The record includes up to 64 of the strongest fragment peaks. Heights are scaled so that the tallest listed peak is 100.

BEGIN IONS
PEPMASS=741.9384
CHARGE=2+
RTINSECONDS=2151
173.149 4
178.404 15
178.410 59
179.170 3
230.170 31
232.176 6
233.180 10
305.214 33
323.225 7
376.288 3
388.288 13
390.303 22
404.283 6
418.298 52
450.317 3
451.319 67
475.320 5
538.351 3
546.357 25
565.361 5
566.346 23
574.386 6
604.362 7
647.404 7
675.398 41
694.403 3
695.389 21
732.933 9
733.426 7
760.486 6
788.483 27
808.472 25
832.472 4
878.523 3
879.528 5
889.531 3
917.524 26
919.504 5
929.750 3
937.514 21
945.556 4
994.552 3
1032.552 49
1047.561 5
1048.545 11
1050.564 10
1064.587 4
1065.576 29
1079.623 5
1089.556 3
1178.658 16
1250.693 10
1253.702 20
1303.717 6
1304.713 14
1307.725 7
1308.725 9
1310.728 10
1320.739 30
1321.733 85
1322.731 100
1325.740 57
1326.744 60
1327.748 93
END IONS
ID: (tmtpro)-LQEELDK(tmtpro)
Match probability: 75%
Other contenders: none of these 25%
Peak annotations: y1 451.32; y2 566.35; y4 808.47; y5 937.51; y6 1065.58; b1 418.30; b2 546.36; b3 675.40; b5 917.52; b6 1032.55; y5-H2O 919.50; y6-H2O 1047.56; y6-NH3 1048.55; a1 390.30; a3 647.40; a5 889.53; parent-H2O^2+ 732.93; parent-NH3^2+ 733.43; cleaved tag 305.21

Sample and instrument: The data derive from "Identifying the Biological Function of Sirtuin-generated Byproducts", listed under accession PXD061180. The sample under study is from Homo sapiens. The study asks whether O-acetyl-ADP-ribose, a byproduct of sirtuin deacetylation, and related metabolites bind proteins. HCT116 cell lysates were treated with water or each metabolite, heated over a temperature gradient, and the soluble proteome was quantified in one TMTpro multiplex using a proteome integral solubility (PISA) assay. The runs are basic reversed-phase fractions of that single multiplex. Protein cleavage by trypsin. Instrument = Orbitrap Fusion Lumos; fragmentation = HCD.